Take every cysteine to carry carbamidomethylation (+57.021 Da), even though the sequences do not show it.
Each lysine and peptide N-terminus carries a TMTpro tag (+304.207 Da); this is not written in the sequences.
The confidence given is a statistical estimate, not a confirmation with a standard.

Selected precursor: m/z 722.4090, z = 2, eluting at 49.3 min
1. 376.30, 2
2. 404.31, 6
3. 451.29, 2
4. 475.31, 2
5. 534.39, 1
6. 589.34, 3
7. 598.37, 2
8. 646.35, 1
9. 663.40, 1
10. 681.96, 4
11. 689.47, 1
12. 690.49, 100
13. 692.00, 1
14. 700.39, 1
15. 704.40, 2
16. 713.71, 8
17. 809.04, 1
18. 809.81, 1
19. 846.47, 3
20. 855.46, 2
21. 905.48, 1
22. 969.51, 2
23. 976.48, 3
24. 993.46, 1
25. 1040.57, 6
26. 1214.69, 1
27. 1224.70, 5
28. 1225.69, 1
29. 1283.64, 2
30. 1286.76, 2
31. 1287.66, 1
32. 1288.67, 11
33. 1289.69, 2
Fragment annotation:
451.29,y1
598.37,y2
969.51,y6
1040.57,y7
404.31,b1
475.31,b2
589.34,b3
646.35,b4
846.47,b6
993.46,b7
976.48,b7-NH3
376.30,a1
713.71,precursor-H2O^2
Proposed peptide: VANGAEM[+15.9949]K - high
Formula: C49[13C]14H108N12[15N]4O19S
Calculated monoisotopic mass: 1442.8048 Da
Matched intensity: 22%
Backbone bonds with an ion: 6 of 7
Protein: Retroviral-like aspartic protease 1 (ASPRV1, Q53RT3)
Protein positions: 245-252
Species: Homo sapiens
Precursor neutral mass: 1442.803 Da
Stretches of unproven order: A5-E6

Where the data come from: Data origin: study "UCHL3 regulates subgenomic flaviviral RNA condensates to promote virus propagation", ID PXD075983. Source organism: Homo sapiens. The sample: strain: HEK293; material: streptavidin pulldown of cell lysate; extract: biotinylated proteins (BASU proximity labelling, streptavidin enrichment); mixed conditions: ZIKV sfRNA-BoxB or control RNA motif, Zika virus or mock infection. Cleaved with trypsin. Peptides were fragmented with CID and the spectra were recorded on Q Exactive HF. The fragment scans are low resolution (about ±0.5 m/z).